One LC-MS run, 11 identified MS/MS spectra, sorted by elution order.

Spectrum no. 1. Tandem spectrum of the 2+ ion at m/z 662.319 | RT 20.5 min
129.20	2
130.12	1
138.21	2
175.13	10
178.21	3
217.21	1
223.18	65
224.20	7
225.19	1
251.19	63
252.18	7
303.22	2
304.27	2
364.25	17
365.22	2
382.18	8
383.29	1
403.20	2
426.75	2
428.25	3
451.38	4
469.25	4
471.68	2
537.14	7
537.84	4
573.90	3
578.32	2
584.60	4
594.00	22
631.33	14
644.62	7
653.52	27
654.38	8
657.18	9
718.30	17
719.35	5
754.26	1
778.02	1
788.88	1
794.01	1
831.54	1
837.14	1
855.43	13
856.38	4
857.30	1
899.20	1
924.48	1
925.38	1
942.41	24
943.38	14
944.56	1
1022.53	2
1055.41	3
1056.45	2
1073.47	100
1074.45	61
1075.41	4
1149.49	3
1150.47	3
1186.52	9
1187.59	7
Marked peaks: 175.13 -> y1, 223.18 -> a2, 251.19 -> b2, 364.25 -> b3-H2O, 365.22 -> b3-H2O M+1, 382.18 -> b3, 383.29 -> b3 M+1, 403.20 -> y3, 428.25 -> y7++, 469.25 -> b4, 471.68 -> y8++, 578.32 -> a5, 594.00 -> y10++, 631.33 -> y5, 653.52 -> precursor-H2O++, 718.30 -> y6, 719.35 -> y6 M+1, 855.43 -> y7, 856.38 -> y7 M+1, 924.48 -> y8-H2O, 942.41 -> y8, 943.38 -> y8 M+1, 1055.41 -> y9-H2O, 1073.47 -> y9, 1074.45 -> y9 M+1, 1149.49 -> b10, 1150.47 -> b10 M+1, 1186.52 -> y10, 1187.59 -> y10 M+1
Leading candidate: HIMSHSPMVER
P(correct): 99%
Matched intensity: 84%; Taxon: Mus musculus

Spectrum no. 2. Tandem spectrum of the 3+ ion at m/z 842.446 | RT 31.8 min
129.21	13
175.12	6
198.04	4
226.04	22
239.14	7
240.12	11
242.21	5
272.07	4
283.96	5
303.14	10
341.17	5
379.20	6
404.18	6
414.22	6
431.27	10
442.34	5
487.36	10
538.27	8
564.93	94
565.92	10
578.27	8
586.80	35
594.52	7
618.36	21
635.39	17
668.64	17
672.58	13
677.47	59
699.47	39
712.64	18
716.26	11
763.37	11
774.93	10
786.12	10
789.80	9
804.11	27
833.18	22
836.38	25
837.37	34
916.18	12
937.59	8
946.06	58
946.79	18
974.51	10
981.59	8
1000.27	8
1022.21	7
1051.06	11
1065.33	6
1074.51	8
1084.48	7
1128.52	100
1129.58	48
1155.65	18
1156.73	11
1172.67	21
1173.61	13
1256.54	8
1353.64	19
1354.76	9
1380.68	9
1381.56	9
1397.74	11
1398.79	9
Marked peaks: 129.21 -> b2++, 175.12 -> y1, 239.14 -> b2-H2O, 240.12 -> b2-NH3, 303.14 -> y2, 414.22 -> y3-NH3, 431.27 -> y3, 564.93 -> y10++, 586.80 -> b12++, 618.36 -> b6-NH3, 635.39 -> b6 or b13++, 672.58 -> y5, 677.47 -> y12++, 699.47 -> b14++, 946.06 -> y18++, 974.51 -> y8, 1051.06 -> y20++, 1084.48 -> b11-NH3, 1128.52 -> y10, 1129.58 -> y10 M+1, 1172.67 -> b12, 1173.61 -> b12 M+1, 1256.54 -> y11, 1353.64 -> y12, 1354.76 -> y12 M+1, 1397.74 -> b14, 1398.79 -> b14 M+1
Leading candidate: QKPAPLPPASNAPQPGSSQQIQQR
P(correct): 99%
Matched intensity: 61%; Taxon: Mus musculus

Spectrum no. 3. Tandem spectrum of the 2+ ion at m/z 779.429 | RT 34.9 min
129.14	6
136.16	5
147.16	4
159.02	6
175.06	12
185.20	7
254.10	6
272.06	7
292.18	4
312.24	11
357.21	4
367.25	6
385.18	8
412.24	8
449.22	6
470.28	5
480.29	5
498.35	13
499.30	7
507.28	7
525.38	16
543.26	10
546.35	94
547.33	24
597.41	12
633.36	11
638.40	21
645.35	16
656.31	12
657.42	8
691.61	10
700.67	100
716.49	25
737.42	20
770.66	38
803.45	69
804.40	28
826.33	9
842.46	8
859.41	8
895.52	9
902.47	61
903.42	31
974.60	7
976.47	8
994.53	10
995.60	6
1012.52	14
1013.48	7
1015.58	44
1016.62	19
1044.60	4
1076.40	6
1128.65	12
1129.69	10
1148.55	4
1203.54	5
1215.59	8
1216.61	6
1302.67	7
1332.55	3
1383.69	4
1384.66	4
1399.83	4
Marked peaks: 159.02 -> b2, 175.06 -> y1, 312.24 -> y2, 412.24 -> b5-H2O, 449.22 -> y3, 525.38 -> b6-H2O, 543.26 -> b6, 546.35 -> y4, 547.33 -> y4 M+1, 638.40 -> b7-H2O, 645.35 -> y5, 656.31 -> b7, 691.61 -> y13-H2O++, 700.67 -> y13++, 716.49 -> y6, 737.42 -> b8-H2O, 770.66 -> precursor-H2O++, 803.45 -> y7, 804.40 -> y7 M+1, 842.46 -> b9, 895.52 -> b10-H2O, 902.47 -> y8, 903.42 -> y8 M+1, 994.53 -> b11-H2O, 995.60 -> b11-H2O M+1, 1012.52 -> b11, 1013.48 -> b11 M+1, 1015.58 -> y9, 1016.62 -> y9 M+1, 1128.65 -> y10, 1129.69 -> y10 M+1, 1215.59 -> y11, 1216.61 -> y11 M+1, 1302.67 -> y12, 1383.69 -> b14, 1384.66 -> b14 M+1, 1399.83 -> y13
Leading candidate: GTPSSLLVSAVPHHR
P(correct): 99%
Matched intensity: 82%; Taxon: Mus musculus

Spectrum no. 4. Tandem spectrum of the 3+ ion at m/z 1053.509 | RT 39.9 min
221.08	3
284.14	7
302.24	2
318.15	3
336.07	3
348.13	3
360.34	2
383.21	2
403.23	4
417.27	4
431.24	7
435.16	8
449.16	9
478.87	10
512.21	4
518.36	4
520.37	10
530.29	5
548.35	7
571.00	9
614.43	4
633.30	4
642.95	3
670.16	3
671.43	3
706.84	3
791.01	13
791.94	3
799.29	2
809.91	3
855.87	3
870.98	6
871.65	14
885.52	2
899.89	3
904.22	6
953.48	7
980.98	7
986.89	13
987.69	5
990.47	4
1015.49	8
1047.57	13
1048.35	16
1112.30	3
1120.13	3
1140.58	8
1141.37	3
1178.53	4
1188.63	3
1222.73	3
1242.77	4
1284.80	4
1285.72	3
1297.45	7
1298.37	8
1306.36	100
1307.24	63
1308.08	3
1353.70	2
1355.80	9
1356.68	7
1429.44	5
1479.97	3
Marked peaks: 284.14 -> b3-H2O, 302.24 -> b3, 431.24 -> b4-H2O, 449.16 -> b4, 478.87 -> y8++, 518.36 -> y4, 520.37 -> a5, 530.29 -> b5-H2O, 548.35 -> b5, 571.00 -> y10++ or y17+++, 614.43 -> y11++, 633.30 -> y5, 642.95 -> y12++, 706.84 -> y14++, 791.01 -> y16++, 986.89 -> y28+++, 1047.57 -> precursor-H2O+++, 1112.30 -> y22++, 1140.58 -> y10, 1284.80 -> y12, 1285.72 -> y12 M+1, 1306.36 -> y25++, 1355.80 -> y13 or y26++, 1429.44 -> y27++, 1479.97 -> y28++
Leading candidate: LSTFVPYQDRGGQEPAGAGSPSPPEDRNTK
P(correct): 99%
Matched intensity: 52%; Taxon: Mus musculus

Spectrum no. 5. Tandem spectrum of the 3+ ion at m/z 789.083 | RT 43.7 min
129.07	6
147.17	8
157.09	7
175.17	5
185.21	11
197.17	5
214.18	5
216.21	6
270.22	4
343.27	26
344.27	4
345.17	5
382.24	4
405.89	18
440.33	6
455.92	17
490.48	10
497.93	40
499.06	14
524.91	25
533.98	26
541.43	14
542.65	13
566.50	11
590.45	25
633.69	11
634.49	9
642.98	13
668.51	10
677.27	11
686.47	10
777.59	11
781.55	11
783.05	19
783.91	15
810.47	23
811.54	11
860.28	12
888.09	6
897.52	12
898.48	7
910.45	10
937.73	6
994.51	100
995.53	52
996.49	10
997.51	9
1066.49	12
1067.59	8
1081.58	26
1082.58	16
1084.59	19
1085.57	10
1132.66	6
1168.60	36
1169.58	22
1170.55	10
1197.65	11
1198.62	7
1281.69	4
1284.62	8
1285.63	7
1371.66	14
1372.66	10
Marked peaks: 129.07 -> y1-H2O, 147.17 -> y1, 197.17 -> b2-NH3, 214.18 -> b2, 270.22 -> y5++, 343.27 -> y3, 382.24 -> b4, 405.89 -> y8++, 455.92 -> b9++, 497.93 -> y10++, 541.43 -> y11++, 590.45 -> b12-H2O++, 642.98 -> b13++, 686.47 -> b14++, 781.55 -> b8, 783.05 -> precursor-H2O+++, 810.47 -> y8, 811.54 -> y8 M+1, 897.52 -> y9, 898.48 -> y9 M+1, 910.45 -> b9, 994.51 -> y10, 995.53 -> y10 M+1, 1066.49 -> b11-H2O, 1067.59 -> b11-H2O M+1, 1081.58 -> y11, 1082.58 -> y11 M+1, 1084.59 -> b11, 1085.57 -> b11 M+1, 1168.60 -> y12, 1169.58 -> y12 M+1, 1197.65 -> b12, 1198.62 -> b12 M+1, 1281.69 -> y13, 1284.62 -> b13, 1285.63 -> b13 M+1, 1371.66 -> b14, 1372.66 -> b14 M+1
Leading candidate: GRPALASQESSLSSPSPSSPVPVK
P(correct): 99%
Matched intensity: 71%; Taxon: Mus musculus

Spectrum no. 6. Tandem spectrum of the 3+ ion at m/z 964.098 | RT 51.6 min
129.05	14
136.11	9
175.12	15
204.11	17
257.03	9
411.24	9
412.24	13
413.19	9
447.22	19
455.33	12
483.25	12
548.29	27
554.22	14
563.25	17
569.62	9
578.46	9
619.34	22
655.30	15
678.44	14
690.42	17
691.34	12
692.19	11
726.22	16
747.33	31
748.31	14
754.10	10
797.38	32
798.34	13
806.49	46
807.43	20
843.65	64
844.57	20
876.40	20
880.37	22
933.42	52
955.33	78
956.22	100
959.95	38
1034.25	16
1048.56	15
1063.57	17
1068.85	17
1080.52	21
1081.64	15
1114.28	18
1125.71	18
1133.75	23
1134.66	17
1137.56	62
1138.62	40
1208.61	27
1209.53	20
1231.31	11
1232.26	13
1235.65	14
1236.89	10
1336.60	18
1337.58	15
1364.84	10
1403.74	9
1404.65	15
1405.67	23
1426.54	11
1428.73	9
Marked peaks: 175.12 -> y1, 412.24 -> b5, 447.22 -> y5, 483.25 -> b6, 548.29 -> y6, 554.22 -> b7, 619.34 -> y7, 655.30 -> b8, 678.44 -> b16++, 690.42 -> y8, 726.22 -> b9, 747.33 -> y9, 748.31 -> y9 M+1, 797.38 -> b10, 798.34 -> b10 M+1, 806.49 -> b19++, 876.40 -> y10, 933.42 -> y11, 1063.57 -> b25-H2O++ or y12-NH3, 1080.52 -> y12, 1081.64 -> y12 M+1, 1137.56 -> y13, 1138.62 -> y13 M+1, 1208.61 -> y14, 1336.60 -> y16, 1426.54 -> b17
Leading candidate: GPEGAAATAAGEDEGAAQGAAGFGEGAATGGASR
P(correct): 99%
Matched intensity: 44%; Taxon: Mus musculus

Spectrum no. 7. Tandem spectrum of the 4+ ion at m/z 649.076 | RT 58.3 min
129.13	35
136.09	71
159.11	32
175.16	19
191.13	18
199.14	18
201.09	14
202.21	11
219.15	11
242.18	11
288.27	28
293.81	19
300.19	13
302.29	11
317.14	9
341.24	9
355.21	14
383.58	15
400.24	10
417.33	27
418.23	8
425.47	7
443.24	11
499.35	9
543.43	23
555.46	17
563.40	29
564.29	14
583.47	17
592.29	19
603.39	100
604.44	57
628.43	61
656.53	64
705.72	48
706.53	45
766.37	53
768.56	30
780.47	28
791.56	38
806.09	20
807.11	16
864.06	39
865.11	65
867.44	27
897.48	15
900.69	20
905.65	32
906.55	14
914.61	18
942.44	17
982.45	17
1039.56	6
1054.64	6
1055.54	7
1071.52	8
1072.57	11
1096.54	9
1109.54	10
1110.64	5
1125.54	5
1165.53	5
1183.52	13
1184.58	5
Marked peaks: 136.09 -> immonium Y, 159.11 -> immonium W, 175.16 -> y1, 288.27 -> y2, 302.29 -> y4++, 341.24 -> b3, 400.24 -> y3-NH3, 417.33 -> y3, 418.23 -> y3 M+1, 499.35 -> a5, 563.40 -> b10++, 592.29 -> y9++, 603.39 -> y4, 656.53 -> b11++, 705.72 -> b12++, 766.37 -> y5, 864.06 -> b15++, 867.44 -> y6, 905.65 -> b16-H2O++, 914.61 -> b16++, 982.45 -> y7, 1054.64 -> b9, 1096.54 -> y8, 1125.54 -> b10, 1165.53 -> y9-H2O, 1183.52 -> y9 or y19++
Leading candidate: KVIDANQREAWVSNDTYWELR
P(correct): 99%
Matched intensity: 48%; Taxon: Mus musculus

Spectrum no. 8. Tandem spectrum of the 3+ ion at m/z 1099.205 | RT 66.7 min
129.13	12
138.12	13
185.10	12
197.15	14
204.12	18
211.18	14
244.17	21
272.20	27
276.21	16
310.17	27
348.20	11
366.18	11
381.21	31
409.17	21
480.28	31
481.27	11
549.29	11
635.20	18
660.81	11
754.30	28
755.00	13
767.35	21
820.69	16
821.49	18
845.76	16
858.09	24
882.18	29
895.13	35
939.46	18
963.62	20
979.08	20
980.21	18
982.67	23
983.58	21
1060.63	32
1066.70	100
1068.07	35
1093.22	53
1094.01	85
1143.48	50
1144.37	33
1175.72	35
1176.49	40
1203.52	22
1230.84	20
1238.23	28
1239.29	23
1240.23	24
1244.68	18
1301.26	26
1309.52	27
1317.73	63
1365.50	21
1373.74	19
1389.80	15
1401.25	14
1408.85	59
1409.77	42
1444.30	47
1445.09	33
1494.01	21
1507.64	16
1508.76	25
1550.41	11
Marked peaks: 129.13 -> y1-H2O, 197.15 -> b2, 276.21 -> y2, 310.17 -> b3, 409.17 -> b4, 480.28 -> b5, 481.27 -> b5 M+1, 549.29 -> y5, 660.81 -> b12++, 754.30 -> y13++, 767.35 -> b14++, 821.49 -> b8, 882.18 -> y16++, 895.13 -> b17++, 1093.22 -> precursor-H2O+++, 1238.23 -> y22++, 1309.52 -> y11, 1408.85 -> y25++, 1444.30 -> y26++, 1494.01 -> y27++, 1507.64 -> y13, 1550.41 -> y28++
Leading candidate: VPLVAPEDLRDDVIANAPTTHTEEYSGEEK
P(correct): 90%
Matched intensity: 32%; Taxon: Mus musculus

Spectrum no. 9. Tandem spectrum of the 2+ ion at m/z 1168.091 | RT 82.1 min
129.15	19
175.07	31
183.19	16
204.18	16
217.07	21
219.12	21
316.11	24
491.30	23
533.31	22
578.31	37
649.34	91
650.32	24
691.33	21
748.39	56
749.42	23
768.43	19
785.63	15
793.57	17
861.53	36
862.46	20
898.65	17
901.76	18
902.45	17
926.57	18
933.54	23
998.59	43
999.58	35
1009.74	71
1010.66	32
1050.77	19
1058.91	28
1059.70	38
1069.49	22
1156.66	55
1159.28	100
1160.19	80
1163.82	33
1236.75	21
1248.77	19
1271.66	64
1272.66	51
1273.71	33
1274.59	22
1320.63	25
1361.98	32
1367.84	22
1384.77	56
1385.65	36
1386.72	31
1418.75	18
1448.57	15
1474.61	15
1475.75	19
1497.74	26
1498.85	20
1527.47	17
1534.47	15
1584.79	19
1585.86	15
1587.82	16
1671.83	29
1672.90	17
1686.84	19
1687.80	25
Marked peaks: 175.07 -> y1, 219.12 -> b2, 491.30 -> y4, 533.31 -> b5, 578.31 -> y5, 649.34 -> y6, 650.32 -> y6 M+1, 748.39 -> y7, 749.42 -> y7 M+1, 861.53 -> y8, 862.46 -> y8 M+1, 902.45 -> y17++, 933.54 -> b9-H2O, 998.59 -> y9, 1009.74 -> y19++, 1069.49 -> y10, 1156.66 -> y11, 1159.28 -> precursor-H2O++, 1271.66 -> y12, 1272.66 -> y12 M+1, 1320.63 -> b13-NH3, 1384.77 -> y13, 1385.65 -> y13 M+1, 1474.61 -> b14, 1497.74 -> y14, 1498.85 -> y14 M+1, 1584.79 -> y15, 1585.86 -> y15 M+1, 1587.82 -> b15, 1671.83 -> y16, 1672.90 -> y16 M+1, 1686.84 -> b16
Leading candidate: FAVSQMSSLLDSAHLVASSTQR
P(correct): 99%
Matched intensity: 59%; Taxon: Mus musculus

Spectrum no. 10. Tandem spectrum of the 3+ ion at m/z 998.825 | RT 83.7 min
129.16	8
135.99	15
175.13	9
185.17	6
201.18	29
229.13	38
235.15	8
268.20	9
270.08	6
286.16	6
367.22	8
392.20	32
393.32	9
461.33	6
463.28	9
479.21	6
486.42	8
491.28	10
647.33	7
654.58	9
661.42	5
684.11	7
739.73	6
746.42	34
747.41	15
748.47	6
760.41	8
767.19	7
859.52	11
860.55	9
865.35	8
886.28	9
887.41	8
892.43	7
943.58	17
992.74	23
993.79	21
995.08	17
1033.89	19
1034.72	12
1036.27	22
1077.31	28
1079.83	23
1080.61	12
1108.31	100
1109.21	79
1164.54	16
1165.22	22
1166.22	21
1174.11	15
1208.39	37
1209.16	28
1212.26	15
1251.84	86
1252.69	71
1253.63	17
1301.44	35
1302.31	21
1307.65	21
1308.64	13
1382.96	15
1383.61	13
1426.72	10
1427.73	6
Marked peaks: 135.99 -> immonium Y, 175.13 -> y1, 201.18 -> a2, 229.13 -> b2, 270.08 -> y2-H2O, 392.20 -> b3, 393.32 -> b3 M+1, 463.28 -> a4, 486.42 -> y4, 491.28 -> b4, 647.33 -> b6-H2O, 739.73 -> y20+++, 746.42 -> y6, 747.41 -> y6 M+1, 859.52 -> y7, 1164.54 -> b22-H2O++, 1383.61 -> y25++
Leading candidate: VEYVSSLGSSVRNPCCPEDILPYPTIR
P(correct): 99%
Matched intensity: 22%; Taxon: Mus musculus

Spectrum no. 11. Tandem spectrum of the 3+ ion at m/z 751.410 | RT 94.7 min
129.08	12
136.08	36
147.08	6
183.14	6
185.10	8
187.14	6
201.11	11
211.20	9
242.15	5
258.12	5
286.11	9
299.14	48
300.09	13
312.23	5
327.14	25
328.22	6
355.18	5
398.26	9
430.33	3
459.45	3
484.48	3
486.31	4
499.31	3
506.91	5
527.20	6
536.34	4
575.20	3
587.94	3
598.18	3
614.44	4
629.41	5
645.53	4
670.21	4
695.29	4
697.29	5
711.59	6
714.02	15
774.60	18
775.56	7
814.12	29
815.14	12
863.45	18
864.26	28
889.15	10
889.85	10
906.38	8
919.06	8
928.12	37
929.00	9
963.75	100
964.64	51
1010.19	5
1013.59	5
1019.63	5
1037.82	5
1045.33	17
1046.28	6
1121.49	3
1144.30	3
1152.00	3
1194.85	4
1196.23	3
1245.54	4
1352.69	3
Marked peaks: 129.08 -> y1-H2O, 136.08 -> immonium Y, 147.08 -> y1, 258.12 -> y2-NH3, 299.14 -> a2, 327.14 -> b2, 398.26 -> b3, 506.91 -> y8++, 527.20 -> b4, 614.44 -> y5, 714.02 -> y12++, 814.12 -> y14++, 863.45 -> y15++, 928.12 -> y16++, 963.75 -> y17++, 1045.33 -> y18++
Leading candidate: YYAEVEAGIEDLRELLLKK
P(correct): 99%
Matched intensity: 52%; Taxon: Mus musculus

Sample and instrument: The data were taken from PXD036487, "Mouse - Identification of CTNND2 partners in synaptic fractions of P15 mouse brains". Sample: Mus musculus. Brain subcellular fractionation gave CHAPS-solubilised synaptic membranes; co-IP used anti-CTNND2 or IgG cross-linked to protein G magnetic beads; on-bead trypsin/LysC digestion; C18 StageTip desalting; LC-MS/MS on an Orbitrap Fusion. The digestion used trypsin. Fragmentation was carried out by HCD, with Orbitrap Fusion as the instrument. Expect fragment mass errors of up to 0.5 m/z.